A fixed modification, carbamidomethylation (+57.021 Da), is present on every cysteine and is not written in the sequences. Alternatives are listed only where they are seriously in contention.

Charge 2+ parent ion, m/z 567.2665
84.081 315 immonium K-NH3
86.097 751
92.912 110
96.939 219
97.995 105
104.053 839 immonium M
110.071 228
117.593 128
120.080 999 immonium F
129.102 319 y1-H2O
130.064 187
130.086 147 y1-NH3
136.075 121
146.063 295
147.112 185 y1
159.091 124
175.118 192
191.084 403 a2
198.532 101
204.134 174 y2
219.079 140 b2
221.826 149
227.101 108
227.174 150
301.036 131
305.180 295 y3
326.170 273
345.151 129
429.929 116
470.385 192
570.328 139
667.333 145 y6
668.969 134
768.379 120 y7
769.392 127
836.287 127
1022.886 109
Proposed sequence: MSFTNFTTGK, confident, 99%
Elemental formula: C50H76N12O16S
Theoretical neutral mass: 1132.5223 Da
Mass error: -3.4 ppm
Cleavages seen: 6 of 9
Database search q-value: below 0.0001
Neutral mass: 1132.518 Da

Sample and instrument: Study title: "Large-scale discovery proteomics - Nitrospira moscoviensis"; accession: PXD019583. organism=Nitrospira moscoviensis. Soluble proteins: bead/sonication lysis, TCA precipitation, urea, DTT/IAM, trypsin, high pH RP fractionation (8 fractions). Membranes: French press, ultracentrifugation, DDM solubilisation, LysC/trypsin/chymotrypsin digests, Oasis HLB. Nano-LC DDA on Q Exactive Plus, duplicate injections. Sample conditions: run type: fraction series; strain: M-1; genome: NZ_CP011801.1; material: cells; medium: NOB mineral salts medium with nitrite; setting: membrane bioreactor, steady state; extract: soluble protein fraction, high pH reversed-phase fractionated; fraction: high pH fraction 8. Peptides were produced with trypsin as the protease.